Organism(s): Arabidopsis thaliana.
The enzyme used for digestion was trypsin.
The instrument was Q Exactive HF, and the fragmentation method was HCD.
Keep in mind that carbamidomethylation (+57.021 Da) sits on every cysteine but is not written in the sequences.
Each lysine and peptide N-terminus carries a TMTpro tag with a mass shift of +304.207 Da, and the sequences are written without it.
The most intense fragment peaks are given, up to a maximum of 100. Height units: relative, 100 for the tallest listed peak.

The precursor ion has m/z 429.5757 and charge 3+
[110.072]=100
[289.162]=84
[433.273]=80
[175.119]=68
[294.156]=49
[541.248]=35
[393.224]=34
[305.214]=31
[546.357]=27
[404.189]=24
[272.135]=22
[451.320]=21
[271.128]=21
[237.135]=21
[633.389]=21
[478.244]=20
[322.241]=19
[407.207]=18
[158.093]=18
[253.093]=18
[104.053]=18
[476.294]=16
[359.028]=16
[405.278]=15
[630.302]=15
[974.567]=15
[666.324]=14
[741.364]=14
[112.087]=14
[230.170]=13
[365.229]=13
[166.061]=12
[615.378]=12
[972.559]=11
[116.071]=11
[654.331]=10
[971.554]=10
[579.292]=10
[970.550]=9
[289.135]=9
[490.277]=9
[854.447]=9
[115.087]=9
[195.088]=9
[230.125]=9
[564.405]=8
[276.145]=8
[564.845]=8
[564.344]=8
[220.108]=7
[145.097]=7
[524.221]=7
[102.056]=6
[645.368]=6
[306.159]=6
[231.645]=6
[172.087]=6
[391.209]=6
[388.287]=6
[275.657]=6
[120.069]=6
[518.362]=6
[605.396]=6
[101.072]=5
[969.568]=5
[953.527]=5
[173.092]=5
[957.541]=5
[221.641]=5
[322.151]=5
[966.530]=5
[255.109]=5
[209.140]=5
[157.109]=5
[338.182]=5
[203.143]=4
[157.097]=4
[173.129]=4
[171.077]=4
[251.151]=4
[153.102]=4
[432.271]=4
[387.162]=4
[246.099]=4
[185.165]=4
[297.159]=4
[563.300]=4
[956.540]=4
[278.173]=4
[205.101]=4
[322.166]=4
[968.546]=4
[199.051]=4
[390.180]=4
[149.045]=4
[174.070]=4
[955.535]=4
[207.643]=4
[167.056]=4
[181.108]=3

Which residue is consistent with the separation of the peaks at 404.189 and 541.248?
The gap amounts to 137.059; the matching residue is histidine (H) at residue mass 137.059.

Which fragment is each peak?
101.072 is Q immonium, 110.072 is H immonium, 112.087 is R-NH3 immonium, 157.109 is y1-H2O, 158.093 is y1-NH3, 175.119 is y1, 251.151 is int IH, 253.093 is int HD, 271.128 is y4 2+, 272.135 is y2-NH3, 289.162 is y2, 305.214 is tag ion, 338.182 is int SIH, 387.162 is y3-NH3, 404.189 is y3, 405.278 is a1, 433.273 is b1, 518.362 is a2, 524.221 is y4-NH3, 541.248 is y4, 546.357 is b2, 605.396 is a3, 615.378 is b3-H2O, 633.389 is b3, 654.331 is y5, 741.364 is y6, 854.447 is y7

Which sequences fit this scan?
QLSIHDNR
Confidence: 99%
Lower-ranked matches: none in contention

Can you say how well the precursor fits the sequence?
Calculated m/z: 429.5761; error: -0.8 ppm.